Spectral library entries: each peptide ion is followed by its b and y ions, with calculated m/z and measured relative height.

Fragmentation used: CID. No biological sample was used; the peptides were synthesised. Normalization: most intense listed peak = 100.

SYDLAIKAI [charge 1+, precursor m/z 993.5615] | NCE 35
331.234	10	y3
366.130	5	b3
444.318	9	y4
479.214	6	b4
515.355	4	y5
550.251	33	b5
628.439	7	y6
663.335	32	b6
743.466	2	y7
791.430	5	b7
862.467	100	b8

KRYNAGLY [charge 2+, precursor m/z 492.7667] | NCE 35
182.081	16	y1
285.203	5	b2
295.165	8	y2
317.177	2	b5++
345.688	4	b6++
352.187	1	y3
402.230	100	b7++
423.224	1	y4
428.719	1	y7++
448.267	3	b3
562.310	7	b4
633.347	10	b5
690.368	14	b6
700.330	2	y6
803.452	22	b7
856.431	4	y7

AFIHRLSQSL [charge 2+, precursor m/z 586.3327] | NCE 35
219.134	16	y2
332.197	3	b3
347.193	4	y3
369.724	1	b6++
413.240	3	b7++
420.738	27	y7++
434.225	3	y4
469.256	14	b4
477.280	100	y8++
520.785	62	b9++
547.309	6	y5
550.814	8	y9++
625.357	17	b5
703.410	29	y6
738.441	21	b6
825.473	14	b7
840.469	41	y7
953.553	20	y8

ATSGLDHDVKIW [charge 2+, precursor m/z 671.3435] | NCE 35
205.097	4	y1
318.181	14	y2
430.230	2	b5
446.276	7	y3
512.757	18	b10++
541.785	3	y9++
545.345	11	y4
569.299	100	b11++
585.301	13	y10++
635.825	3	y11++
660.372	2	y5
682.315	3	b7
797.430	22	y6
896.411	27	b9
912.457	5	y7
1024.506	28	b10
1025.542	8	y8
1137.590	4	b11
1169.595	1	y10

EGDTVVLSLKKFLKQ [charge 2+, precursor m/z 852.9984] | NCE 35
275.171	3	y2
302.098	1	b3
388.255	3	y3
403.146	2	b4
452.803	1	y7++
502.214	5	b5
535.324	5	y4
552.861	2	y9++
585.840	2	b11++
601.283	5	b6
602.395	5	y10++
651.929	4	y11++
659.374	3	b12++
663.419	14	y5
702.453	18	y12++
714.367	5	b7
715.916	14	b13++
759.966	5	y13++
779.964	100	b14++
788.477	10	y14++
791.514	17	y6
801.399	17	b8
904.598	10	y7
914.483	2	b9
991.630	26	y8
1042.578	3	b10
1104.714	23	y9
1170.673	8	b11
1203.782	20	y10
1302.851	3	y11
1317.741	6	b12
1430.825	18	b13
1558.920	6	b14

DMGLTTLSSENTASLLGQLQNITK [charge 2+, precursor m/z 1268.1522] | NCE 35
417.180	1	b4
475.287	9	y4
518.228	2	b5
603.346	11	y5
619.276	3	b6
716.430	25	y6
732.360	8	b7
750.923	1	y14++
819.392	5	b8
844.489	9	y7
901.510	100	y8
902.476	43	y17++
906.424	1	b9
1014.594	60	y9
1035.466	4	b10
1060.066	2	y20++
1116.608	2	y21++
1127.678	28	y10
1149.509	5	b11
1210.639	2	y23++
1214.710	67	y11
1250.557	25	b12
1285.747	26	y12
1321.594	8	b13
1386.795	18	y13
1408.626	4	b14
1500.838	26	y14
1521.710	8	b15
1629.881	11	y15
1634.794	20	b16
1691.816	3	b17
1716.913	22	y16
1803.945	41	y17
1819.874	8	b18
1917.029	9	y18
1932.958	6	b19

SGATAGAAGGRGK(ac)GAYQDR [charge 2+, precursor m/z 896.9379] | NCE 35
290.146	2	y2
388.183	1	b5
418.204	3	y3
516.241	3	b7
542.778	1	b13++
546.781	3	y9++
575.292	2	y10++
581.268	8	y4
587.278	1	b8
603.802	3	y11++
639.321	6	y12++
644.300	1	b9
652.305	5	y5
674.839	5	y13++
703.350	8	y14++
709.326	19	y6
738.869	7	y15++
789.393	5	y16++
824.911	4	y17++
853.422	2	y18++
857.422	25	b11
879.432	27	y7
914.444	2	b12
936.453	37	y8
1084.549	14	b13
1141.571	5	b14
1212.608	12	b15
1348.672	2	y13
1375.671	10	b16
1503.730	4	b17
1618.757	100	b18

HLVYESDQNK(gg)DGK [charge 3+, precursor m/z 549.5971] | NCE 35
204.134	41	y2
251.150	23	b2
257.145	3	b4++
281.153	2	y4++
319.161	33	y3
321.666	11	b5++
338.175	3	y5++
350.219	17	b3
365.182	9	b6++
402.204	11	y6++
422.695	6	b7++
459.717	20	y7++
486.725	6	b8++
503.233	30	y8++
513.282	53	b4
543.746	12	b9++
561.299	25	y4
567.755	3	y9++
642.325	63	b5
649.286	10	y10++
664.815	29	b10++
675.342	52	y5
698.821	21	y11++
722.329	100	b11++
729.357	33	b6
750.839	10	b12++
755.363	15	y12++
803.401	11	y6
844.384	36	b7
918.428	8	y7
972.442	10	b8
1005.460	5	y8
1086.485	4	b9
1134.502	2	y9

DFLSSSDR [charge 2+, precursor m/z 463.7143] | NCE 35
175.119	10	y1
232.609	8	y4++
263.103	55	b2
290.146	3	y2
332.667	6	y6++
376.187	55	b3
377.178	17	y3
406.201	2	y7++
550.251	3	b5
551.242	100	y5
664.326	79	y6
752.310	11	b7

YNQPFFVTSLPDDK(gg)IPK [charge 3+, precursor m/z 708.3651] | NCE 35
244.166	12	y2
278.114	13	b2
300.197	3	y4++
357.250	4	y3
357.711	4	y5++
406.172	15	b3
415.224	3	y6++
463.751	61	y7++
503.225	3	b4
520.293	10	y8++
563.809	7	y9++
599.388	7	y4
614.333	19	y10++
650.293	10	b5
663.867	16	y11++
714.414	4	y5
737.401	9	y12++
797.362	11	b6
810.935	5	y13++
829.441	6	y6
859.462	78	y14++
883.923	4	b14++
896.430	13	b7
923.491	56	y15++
926.494	100	y7
940.465	11	b15++
980.512	10	y16++
988.991	4	b16++
997.478	6	b8
1039.578	4	y8
1084.510	6	b9
1126.610	3	y9
1197.594	7	b10
1227.658	2	y10

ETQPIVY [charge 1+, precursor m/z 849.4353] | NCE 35
281.150	2	y2
359.156	2	b3
456.209	1	b4
491.286	38	y4
569.293	10	b5
619.345	6	y5
668.361	100	b6